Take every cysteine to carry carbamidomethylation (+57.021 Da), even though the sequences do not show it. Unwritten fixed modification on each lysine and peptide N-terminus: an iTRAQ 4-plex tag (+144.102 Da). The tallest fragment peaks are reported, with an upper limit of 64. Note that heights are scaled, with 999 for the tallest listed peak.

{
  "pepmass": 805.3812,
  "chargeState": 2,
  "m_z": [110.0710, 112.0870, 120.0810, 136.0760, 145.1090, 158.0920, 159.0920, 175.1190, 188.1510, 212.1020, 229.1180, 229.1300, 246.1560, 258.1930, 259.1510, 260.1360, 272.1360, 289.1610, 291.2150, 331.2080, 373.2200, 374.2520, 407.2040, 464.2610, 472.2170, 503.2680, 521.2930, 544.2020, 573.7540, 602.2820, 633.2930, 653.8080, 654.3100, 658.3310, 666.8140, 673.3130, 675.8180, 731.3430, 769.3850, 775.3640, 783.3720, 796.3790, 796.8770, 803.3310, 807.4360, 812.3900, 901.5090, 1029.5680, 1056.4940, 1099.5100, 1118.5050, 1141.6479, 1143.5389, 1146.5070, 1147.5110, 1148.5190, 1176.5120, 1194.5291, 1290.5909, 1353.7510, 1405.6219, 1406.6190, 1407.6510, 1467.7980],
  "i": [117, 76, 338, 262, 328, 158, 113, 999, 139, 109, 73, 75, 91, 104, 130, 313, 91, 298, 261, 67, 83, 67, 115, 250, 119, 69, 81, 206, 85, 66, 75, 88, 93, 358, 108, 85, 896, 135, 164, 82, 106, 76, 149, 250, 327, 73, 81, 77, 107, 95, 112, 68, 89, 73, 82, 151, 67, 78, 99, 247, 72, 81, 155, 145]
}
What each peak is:
  175.1190 y1
  246.1560 y2
  464.2610 y4
  807.4360 y7
  602.2820 y11^2
  675.8180 y12^2
  260.1360 b1
  407.2040 b2
  803.3310 b6
  1146.5070 b9
  158.0920 y1-17
  229.1300 y2-17
  1099.5100 y10-17
  666.8140 y12-18^2
  1118.5050 a9
  796.3790 prec-18^2
  796.8770 prec-17^2
  112.0870 R-17 immonium
  120.0810 F immonium
  145.1090 cleaved tag
  1147.5110 b9 M+1
Sequences that fit:
#1 DFSATDLTEFAAR and a sodium ion in place of a proton (+21.982 Da), position not fixed by the fragments (90%)
Protein match: 3-ketoacyl-CoA thiolase, mitochondrial (Acaa2, Q8BWT1)
Protein positions: 26-38

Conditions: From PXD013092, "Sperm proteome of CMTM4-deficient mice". The biological material was derived from Mus musculus. Sample conditions: material: sperm; itraq mix: Cmtm4 knockout and wild type. Digestion: trypsin. Instrument | Q Exactive.